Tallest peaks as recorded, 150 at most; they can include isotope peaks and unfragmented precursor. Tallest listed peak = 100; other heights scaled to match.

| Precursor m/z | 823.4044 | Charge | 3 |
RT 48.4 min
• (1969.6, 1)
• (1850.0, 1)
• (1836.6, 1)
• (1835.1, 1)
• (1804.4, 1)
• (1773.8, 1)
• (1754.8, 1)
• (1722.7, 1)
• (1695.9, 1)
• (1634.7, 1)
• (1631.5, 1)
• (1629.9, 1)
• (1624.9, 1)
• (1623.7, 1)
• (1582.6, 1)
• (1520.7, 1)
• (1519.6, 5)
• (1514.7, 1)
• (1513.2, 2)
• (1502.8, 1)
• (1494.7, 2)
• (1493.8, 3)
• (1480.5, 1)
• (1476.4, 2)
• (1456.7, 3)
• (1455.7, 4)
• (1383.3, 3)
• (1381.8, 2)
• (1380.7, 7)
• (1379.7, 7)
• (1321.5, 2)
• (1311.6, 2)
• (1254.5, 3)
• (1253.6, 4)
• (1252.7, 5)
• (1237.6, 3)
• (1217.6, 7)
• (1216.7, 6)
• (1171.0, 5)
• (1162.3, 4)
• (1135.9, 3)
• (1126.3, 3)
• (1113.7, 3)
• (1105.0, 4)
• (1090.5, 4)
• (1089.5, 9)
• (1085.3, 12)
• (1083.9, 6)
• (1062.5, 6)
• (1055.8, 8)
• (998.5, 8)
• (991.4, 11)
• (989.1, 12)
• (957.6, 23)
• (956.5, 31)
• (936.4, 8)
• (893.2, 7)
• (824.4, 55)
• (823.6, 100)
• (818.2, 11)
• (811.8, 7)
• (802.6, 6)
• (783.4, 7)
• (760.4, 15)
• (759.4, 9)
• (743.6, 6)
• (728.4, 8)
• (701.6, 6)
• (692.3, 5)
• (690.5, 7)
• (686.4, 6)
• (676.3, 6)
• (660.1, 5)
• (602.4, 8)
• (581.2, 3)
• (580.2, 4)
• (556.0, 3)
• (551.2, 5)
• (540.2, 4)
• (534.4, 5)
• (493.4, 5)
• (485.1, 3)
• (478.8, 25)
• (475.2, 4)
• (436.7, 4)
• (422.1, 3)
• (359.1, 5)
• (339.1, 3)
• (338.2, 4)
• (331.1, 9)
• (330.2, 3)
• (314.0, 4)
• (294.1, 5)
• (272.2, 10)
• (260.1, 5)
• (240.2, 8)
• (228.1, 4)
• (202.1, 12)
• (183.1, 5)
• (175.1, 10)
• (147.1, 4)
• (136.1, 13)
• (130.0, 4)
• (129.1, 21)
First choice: KMVDNGEAMIYMEPEKQVISR
P(correct): 99%
Modifications: none
Elemental formula: C105H174N28O34S3
Cleavages seen: 10 of 20
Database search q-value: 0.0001
Protein's organism: Xenopus laevis
Residues whose order the peaks leave open: D4-A8, M9-I10, P14-K16, Q17-S20
What each peak is:
y8	956.5
y8++	478.8
y8 iso1	957.6
Imm-Y	136.1
b17-H2O++ or y17-H2O++	989.1
y1	175.1
b10	1089.5
y18++	1055.8
y5	602.4
y11 iso1	1380.7
y11	1379.7
y11++	690.5
y10	1216.7
b12++	692.3
b3	359.1
b2	260.1
b11	1252.7
y20++	1171.0
b11 iso1	1253.6
b10 iso1	1090.5
y19++	1105.0
y13	1623.7

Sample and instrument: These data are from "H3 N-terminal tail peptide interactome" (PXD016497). Sample from Xenopus laevis. Experimental condition: material: egg extract; extract: biotinylated H3.3 N-terminal tail peptide pull-down, streptavidin beads. Proteins were proteolysed with trypsin. Run on Orbitrap Fusion, fragmented with HCD. MS2 resolution: low (0.5 m/z tolerance).